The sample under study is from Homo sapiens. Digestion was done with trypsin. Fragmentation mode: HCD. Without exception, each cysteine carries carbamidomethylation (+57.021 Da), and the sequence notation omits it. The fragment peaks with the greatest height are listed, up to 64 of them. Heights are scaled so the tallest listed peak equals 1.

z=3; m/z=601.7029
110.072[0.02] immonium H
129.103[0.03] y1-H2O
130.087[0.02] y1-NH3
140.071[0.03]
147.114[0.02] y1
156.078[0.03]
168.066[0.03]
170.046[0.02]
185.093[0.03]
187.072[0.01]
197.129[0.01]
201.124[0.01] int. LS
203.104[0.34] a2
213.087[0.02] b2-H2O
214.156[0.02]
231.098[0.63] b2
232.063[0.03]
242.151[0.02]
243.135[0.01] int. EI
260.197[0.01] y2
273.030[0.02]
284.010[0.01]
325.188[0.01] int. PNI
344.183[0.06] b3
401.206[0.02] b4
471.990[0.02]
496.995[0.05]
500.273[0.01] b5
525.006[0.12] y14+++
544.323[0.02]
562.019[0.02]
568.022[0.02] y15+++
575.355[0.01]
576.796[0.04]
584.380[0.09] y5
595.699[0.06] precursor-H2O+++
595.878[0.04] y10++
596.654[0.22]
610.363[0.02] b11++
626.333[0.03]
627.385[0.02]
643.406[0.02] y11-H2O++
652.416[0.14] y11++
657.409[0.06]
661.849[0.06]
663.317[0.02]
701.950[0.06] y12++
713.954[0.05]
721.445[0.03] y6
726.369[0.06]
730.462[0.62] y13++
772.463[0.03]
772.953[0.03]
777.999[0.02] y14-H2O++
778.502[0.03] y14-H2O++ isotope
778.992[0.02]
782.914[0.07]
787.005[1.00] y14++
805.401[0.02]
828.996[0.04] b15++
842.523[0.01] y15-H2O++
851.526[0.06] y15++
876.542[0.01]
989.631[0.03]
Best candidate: TEIGVLLRLSHPNIIK
Reliability: 99%
Modified residues: none
Precursor mass error: +5.0 ppm
Matched intensity: 76%
Bonds covered: 10 of 15
From protein: Calcium/calmodulin-dependent protein kinase type IV (CAMK4, Q16566)
Taxon: Homo sapiens
Neutral mass: 1802.087 Da